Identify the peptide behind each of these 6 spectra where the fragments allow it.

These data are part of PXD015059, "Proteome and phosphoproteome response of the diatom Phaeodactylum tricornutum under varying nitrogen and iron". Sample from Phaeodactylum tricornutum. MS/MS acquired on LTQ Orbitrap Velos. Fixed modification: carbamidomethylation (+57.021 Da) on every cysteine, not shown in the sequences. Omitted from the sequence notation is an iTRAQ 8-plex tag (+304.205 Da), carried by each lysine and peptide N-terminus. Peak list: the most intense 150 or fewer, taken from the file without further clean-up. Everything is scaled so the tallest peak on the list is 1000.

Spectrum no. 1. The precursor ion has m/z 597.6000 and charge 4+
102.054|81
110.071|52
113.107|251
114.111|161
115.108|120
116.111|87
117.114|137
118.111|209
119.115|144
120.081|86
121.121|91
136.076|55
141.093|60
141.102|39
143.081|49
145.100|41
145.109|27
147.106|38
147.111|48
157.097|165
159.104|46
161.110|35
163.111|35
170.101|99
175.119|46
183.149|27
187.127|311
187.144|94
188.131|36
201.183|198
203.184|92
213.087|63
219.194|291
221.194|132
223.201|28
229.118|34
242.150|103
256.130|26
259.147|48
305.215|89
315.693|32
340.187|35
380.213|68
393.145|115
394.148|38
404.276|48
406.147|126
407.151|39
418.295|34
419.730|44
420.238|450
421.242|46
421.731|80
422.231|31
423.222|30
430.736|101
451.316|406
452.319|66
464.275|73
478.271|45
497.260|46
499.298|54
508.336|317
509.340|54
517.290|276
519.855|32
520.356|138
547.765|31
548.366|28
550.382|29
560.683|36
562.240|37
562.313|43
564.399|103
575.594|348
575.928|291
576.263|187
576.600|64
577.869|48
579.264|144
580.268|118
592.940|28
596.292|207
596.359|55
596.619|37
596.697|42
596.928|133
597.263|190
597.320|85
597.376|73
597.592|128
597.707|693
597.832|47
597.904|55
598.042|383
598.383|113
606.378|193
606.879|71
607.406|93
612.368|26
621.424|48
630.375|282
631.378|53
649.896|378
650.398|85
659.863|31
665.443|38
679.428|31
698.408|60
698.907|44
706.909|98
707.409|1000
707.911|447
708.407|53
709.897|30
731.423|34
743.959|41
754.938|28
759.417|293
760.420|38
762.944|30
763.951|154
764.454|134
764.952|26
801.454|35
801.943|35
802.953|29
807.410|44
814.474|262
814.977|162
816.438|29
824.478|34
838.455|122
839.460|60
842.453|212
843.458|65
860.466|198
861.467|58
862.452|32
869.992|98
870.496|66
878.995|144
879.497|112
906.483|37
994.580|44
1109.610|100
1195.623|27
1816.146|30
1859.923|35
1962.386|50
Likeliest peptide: DPLETIDSGDKVGK picked at isotope +1 (99%)
Elemental formula: C83[13C]21H176N25[15N]3O34; Monoisotopic mass: 2385.3519 Da; Cleavages seen: 13 of 13; Precursor neutral mass: 2386.371 Da (M+1 peak)
Assignments:
707.41 → y8 2+
420.24 → b1
707.91 → y8 2+ 13C
451.32 → y1
649.90 → y7 2+
508.34 → y2
759.42 → b4
630.38 → b3
517.29 → b2
814.47 → y10 2+
113.11 → reporter
842.45 → b5-H2O
118.11 → reporter
860.47 → b5
606.38 → y6 2+
157.10 → VG internal
814.98 → y10 2+ 13C
114.11 → reporter
763.95 → y9 2+
119.12 → reporter
879.00 → y11 2+
520.36 → y4 2+
117.11 → reporter
764.45 → y9 2+ 13C
115.11 → reporter
879.50 → y11 2+ 13C
869.99 → y11-H2O 2+
607.41 → y3
121.12 → reporter
305.22 → tag ion
116.11 → reporter
650.40 → y7 2+ 13C
102.05 → immonium E
606.88 → y6 2+ 13C
452.32 → y1 13C
870.50 → y11-H2O 2+ 13C
843.46 → b5-H2O 13C
698.41 → y8-H2O 2+
861.47 → b5 13C
509.34 → y2 13C
708.41 → y8 2+ 13C2
631.38 → b3 13C
577.87 → y5 2+
421.24 → b1 13C
698.91 → y8-H2O 2+ 13C
760.42 → b4 13C
340.19 → PLE internal
229.12 → ID internal
731.42 → a4
754.94 → y9-H2O 2+
764.95 → y9 2+ 13C2
612.37 → b3-H2O

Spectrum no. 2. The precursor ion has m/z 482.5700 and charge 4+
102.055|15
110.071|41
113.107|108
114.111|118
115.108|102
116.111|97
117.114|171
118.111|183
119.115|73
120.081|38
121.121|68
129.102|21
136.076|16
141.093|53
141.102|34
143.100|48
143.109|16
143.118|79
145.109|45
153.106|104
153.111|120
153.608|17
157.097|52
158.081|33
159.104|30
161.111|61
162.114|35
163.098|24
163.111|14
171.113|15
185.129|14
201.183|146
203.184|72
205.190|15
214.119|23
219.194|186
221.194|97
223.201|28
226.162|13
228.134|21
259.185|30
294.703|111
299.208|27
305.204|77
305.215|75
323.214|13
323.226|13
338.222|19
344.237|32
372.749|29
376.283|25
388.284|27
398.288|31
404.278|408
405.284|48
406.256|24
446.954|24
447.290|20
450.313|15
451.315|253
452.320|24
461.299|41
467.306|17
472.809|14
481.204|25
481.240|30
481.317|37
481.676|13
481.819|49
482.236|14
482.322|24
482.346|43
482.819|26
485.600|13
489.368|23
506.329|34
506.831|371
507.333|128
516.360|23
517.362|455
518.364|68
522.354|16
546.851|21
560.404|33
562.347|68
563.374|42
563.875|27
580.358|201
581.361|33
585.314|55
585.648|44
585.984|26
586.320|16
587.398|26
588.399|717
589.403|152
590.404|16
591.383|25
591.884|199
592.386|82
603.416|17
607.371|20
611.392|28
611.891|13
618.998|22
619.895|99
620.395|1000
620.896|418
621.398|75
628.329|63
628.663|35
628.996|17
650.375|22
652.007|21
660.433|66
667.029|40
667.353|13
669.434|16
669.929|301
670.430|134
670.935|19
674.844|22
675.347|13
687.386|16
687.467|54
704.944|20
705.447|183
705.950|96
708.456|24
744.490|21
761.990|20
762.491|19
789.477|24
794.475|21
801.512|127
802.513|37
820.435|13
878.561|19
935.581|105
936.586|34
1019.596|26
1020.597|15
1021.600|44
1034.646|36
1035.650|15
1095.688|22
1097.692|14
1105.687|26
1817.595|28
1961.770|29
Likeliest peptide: VLAVGGIKEK picked at isotope +1 (99%)
Elemental formula: C67[13C]21H156N21[15N]3O22; Monoisotopic mass: 1925.2442 Da; Cleavages seen: 9 of 9; Precursor neutral mass: 1926.251 Da (M+1 peak)
Assignments:
620.40 → y6 2+
588.40 → b3
517.36 → b2
620.90 → y6 2+ 13C
404.28 → b1
506.83 → y3 2+
669.93 → y7 2+
451.32 → y1
580.36 → y2
591.88 → y5 2+
118.11 → reporter
705.45 → y8 2+
117.11 → reporter
589.40 → b3 13C
670.43 → y7 2+ 13C
507.33 → y3 2+ 13C
801.51 → b6
114.11 → reporter
113.11 → reporter
115.11 → reporter
116.11 → reporter
705.95 → y8 2+ 13C
592.39 → y5 2+ 13C
143.12 → AV-CO internal
621.40 → y6 2+ 13C2
305.22 → tag ion
119.12 → reporter
562.35 → y2-H2O
121.12 → reporter
518.36 → b2 13C
660.43 → GGIK internal
687.47 → b4
157.10 → VG internal
405.28 → b1 13C
563.37 → y4 2+
802.51 → b6 13C
560.40 → a3
581.36 → y2 13C
611.39 → y6-H2O 2+
563.88 → y4 2+ 13C
376.28 → a1
452.32 → y1 13C
446.95 → y7 3+
482.32 → parent 4+
489.37 → a2
214.12 → VGG internal
744.49 → b5
129.10 → VG-CO internal
228.13 → AVG internal
761.99 → y9 2+
447.29 → y7 3+ 13C
762.49 → y9 2+ 13C
338.22 → y3 3+
670.94 → y7 2+ 13C2
603.42 → GIK internal
590.40 → b3 13C2
171.11 → AV internal
102.06 → immonium E
185.13 → LA internal
226.16 → y1 2+
611.89 → y6-H2O 2+ 13C

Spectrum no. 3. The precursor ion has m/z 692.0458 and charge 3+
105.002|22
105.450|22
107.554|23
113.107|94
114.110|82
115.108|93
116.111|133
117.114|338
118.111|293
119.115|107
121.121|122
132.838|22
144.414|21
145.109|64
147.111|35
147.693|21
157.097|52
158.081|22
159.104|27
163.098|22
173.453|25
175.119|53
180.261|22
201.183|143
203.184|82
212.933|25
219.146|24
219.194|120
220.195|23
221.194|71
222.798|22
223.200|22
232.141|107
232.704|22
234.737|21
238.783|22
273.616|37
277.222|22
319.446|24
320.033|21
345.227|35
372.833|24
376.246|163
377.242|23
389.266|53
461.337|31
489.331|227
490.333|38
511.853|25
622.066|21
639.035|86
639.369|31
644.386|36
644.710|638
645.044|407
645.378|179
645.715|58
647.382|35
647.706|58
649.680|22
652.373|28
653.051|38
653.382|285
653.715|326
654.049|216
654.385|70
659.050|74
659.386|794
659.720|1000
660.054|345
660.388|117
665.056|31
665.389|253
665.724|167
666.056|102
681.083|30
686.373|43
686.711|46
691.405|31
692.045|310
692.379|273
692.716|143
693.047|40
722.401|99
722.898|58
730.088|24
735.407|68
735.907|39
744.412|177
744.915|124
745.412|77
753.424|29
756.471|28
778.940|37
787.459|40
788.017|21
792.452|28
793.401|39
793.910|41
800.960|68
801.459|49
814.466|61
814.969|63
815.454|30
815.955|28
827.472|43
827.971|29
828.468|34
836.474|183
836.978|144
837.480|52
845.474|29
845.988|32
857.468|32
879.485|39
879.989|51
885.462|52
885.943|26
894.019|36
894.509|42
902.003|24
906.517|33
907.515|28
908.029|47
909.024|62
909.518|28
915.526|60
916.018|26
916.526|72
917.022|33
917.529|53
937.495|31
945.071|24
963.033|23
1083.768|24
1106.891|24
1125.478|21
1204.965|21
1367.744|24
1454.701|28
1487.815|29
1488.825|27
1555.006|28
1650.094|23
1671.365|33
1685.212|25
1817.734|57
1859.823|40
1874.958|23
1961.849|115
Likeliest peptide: ALPSNQNTS(ph)KIGR (65%); or ALPSNQNT(ph)SKIGR (30%)
Too few site-determining ions to place the modification firmly.
Precursor neutral mass: 2073.116 Da
Assignments, taking the likeliest candidate:
659.72 → parent-H3PO4 3+ 13C
659.39 → parent-H3PO4 3+
660.05 → parent-H3PO4 3+ 13C2
117.11 → reporter
692.05 → parent 3+
118.11 → reporter
692.38 → parent 3+ 13C
489.33 → b2
744.41 → y11-H3PO4 2+
376.25 → b1
692.72 → parent 3+ 13C2
116.11 → reporter
744.92 → y11-H3PO4 2+ 13C
121.12 → reporter
660.39 → parent-H3PO4 3+ 13C3
119.12 → reporter
232.14 → y2
113.11 → reporter
115.11 → reporter
114.11 → reporter
745.41 → y11-H3PO4 2+ 13C2
800.96 → y12-H3PO4 2+
915.53 → b6
175.12 → y1
389.27 → y4 2+
801.46 → y12-H3PO4 2+ 13C
686.71 → parent-NH3 3+ 13C
686.37 → parent-NH3 3+
793.91 → y11 2+ 13C
787.46 → b5
693.05 → parent 3+ 13C3
793.40 → y11 2+
490.33 → b2 13C
345.23 → y3
461.34 → a2
1487.82 → y11-H3PO4
652.37 → y9-H3PO4 2+
1488.83 → y11-H3PO4 13C

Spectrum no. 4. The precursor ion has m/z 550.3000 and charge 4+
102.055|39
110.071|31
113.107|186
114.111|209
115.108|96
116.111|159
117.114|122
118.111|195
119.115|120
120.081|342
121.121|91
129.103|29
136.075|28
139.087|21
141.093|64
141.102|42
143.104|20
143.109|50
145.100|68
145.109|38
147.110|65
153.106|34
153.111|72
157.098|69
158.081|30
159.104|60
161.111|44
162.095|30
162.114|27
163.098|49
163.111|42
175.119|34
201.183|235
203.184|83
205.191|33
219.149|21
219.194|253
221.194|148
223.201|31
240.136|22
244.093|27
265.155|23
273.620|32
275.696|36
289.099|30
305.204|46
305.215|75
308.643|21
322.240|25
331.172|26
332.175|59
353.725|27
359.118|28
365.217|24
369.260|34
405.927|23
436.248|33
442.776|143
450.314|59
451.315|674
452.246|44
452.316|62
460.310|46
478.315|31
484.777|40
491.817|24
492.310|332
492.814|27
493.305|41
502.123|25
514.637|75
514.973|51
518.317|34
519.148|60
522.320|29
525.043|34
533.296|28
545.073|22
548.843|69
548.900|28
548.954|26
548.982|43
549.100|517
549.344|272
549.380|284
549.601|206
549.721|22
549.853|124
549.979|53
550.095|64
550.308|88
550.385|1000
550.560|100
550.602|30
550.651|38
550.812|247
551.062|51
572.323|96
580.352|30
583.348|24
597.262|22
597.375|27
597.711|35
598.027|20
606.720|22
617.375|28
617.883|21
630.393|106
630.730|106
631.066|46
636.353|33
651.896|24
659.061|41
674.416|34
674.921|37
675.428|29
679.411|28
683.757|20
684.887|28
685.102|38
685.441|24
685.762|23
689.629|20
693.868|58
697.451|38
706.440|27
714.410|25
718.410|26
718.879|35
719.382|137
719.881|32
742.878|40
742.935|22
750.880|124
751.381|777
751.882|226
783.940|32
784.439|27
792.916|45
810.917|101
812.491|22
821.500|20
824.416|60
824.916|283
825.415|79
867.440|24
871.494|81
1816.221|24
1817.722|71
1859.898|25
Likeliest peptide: M(ox)KVCQDDFVK (99%)
Elemental formula: C75[13C]21H160N23[15N]3O27S2; Monoisotopic mass: 2197.2003 Da; Precursor error: -13.4 ppm; Cleavages seen: 9 of 9; Precursor neutral mass: 2197.171 Da
Assignments:
751.38 → b7 2+
451.32 → y1
492.31 → b3 2+
824.92 → b8 2+
550.81 → parent 4+ 13C2
751.88 → b7 2+ 13C
114.11 → reporter
118.11 → reporter
113.11 → reporter
116.11 → reporter
442.78 → b2 2+
117.11 → reporter
119.12 → reporter
550.56 → parent 4+ 13C
572.32 → b4 2+
115.11 → reporter
121.12 → reporter
550.31 → parent 4+
825.42 → b8 2+ 13C
305.22 → tag ion
452.32 → y1 13C
519.15 → CQDD internal
693.87 → b6 2+
551.06 → parent 4+ 13C3
452.25 → b1
697.45 → y3
275.70 → y2 2+
636.35 → b5 2+
359.12 → QDD internal
492.81 → b3 2+ 13C

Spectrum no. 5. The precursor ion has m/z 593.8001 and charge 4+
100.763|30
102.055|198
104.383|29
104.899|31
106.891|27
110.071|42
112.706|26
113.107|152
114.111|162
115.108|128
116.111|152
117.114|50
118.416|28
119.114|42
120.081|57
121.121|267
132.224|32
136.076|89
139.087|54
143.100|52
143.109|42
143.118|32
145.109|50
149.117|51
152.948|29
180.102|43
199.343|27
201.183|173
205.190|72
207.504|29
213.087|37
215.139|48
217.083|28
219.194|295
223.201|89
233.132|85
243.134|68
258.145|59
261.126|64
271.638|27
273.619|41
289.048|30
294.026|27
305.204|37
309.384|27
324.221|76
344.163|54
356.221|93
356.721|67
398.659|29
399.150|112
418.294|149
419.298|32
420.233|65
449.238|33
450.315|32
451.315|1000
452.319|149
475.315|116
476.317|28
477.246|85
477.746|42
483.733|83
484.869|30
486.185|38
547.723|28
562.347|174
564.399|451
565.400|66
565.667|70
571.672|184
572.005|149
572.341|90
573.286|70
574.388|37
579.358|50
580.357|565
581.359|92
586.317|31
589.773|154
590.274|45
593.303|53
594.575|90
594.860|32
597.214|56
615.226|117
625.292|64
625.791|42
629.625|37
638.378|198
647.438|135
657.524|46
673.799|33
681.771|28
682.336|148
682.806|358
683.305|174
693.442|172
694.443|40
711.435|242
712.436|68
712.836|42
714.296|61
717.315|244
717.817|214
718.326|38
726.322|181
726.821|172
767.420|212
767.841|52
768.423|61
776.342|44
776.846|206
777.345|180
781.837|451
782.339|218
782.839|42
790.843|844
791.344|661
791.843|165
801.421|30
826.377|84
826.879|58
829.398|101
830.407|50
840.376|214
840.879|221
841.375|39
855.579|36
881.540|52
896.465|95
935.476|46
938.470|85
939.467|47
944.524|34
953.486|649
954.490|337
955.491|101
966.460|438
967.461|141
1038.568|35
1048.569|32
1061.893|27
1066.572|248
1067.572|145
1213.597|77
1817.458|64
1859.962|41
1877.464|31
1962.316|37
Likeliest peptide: no reliable match
Precursor neutral mass: 2371.171 Da

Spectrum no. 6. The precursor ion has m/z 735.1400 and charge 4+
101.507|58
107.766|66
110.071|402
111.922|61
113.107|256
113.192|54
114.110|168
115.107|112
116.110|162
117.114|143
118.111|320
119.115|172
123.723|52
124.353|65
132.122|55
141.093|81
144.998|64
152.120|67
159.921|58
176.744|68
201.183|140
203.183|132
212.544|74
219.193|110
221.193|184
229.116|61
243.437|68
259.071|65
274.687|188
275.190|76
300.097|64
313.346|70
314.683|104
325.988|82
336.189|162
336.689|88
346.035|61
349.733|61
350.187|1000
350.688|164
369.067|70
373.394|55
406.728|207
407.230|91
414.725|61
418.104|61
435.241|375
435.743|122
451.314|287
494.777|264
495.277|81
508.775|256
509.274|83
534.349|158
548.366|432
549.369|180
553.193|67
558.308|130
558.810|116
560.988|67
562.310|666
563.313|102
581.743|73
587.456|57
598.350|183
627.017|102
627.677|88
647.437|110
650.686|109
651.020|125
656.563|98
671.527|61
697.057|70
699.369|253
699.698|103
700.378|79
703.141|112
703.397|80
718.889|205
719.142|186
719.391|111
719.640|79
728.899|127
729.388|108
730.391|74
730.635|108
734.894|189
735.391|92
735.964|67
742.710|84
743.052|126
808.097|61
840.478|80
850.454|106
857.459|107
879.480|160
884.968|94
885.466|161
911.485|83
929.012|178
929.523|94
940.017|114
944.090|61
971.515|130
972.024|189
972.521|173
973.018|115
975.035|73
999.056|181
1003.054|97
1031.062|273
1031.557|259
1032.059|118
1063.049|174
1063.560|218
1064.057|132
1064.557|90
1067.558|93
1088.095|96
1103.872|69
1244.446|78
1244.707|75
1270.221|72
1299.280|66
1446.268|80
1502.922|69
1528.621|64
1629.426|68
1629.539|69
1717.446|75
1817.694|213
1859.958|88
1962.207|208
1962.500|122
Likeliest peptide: AADHLGFVSKEDAM(ox)ELM(ox)K picked at isotope +1 (99%)
Elemental formula: C107[13C]21H210N31[15N]3O39S2; Monoisotopic mass: 2935.5551 Da; Cleavages seen: 12 of 17; Precursor neutral mass: 2936.531 Da (M+1 peak)
Assignments:
350.19 → b4 2+
562.31 → b3
110.07 → immonium H
435.24 → b6 2+
118.11 → reporter
451.31 → y1
1031.06 → y13-CH4SO 2+
1031.56 → y13-CH4SO 2+ 13C
113.11 → reporter
508.78 → b7 2+
699.37 → b4
1063.56 → y13 2+ 13C
406.73 → b5 2+
718.89 → parent-CH4SO 4+
734.89 → parent 4+
719.14 → parent-CH4SO 4+ 13C
598.35 → y2
1063.05 → y13 2+
119.12 → reporter
114.11 → reporter
350.69 → b4 2+ 13C
116.11 → reporter
879.48 → y10-CH4SO 2+
534.35 → y2-CH4SO
117.11 → reporter
1064.06 → y13 2+ 13C2
558.31 → b8 2+
743.05 → b15 3+ 13C
651.02 → b13 3+ 13C
435.74 → b6 2+ 13C
1032.06 → y13-CH4SO 2+ 13C2
558.81 → b8 2+ 13C
940.02 → b12 2+
115.11 → reporter
719.39 → parent-CH4SO 4+ 13C2
647.44 → y3-CH4SO
650.69 → b13 3+
730.64 → parent-NH3 4+
563.31 → b3 13C
407.23 → b5 2+ 13C
1064.56 → y13 2+ 13C3
742.71 → b15 3+
509.27 → b7 2+ 13C
911.49 → y10 2+
840.48 → y4
700.38 → b4 13C
719.64 → parent-CH4SO 4+ 13C3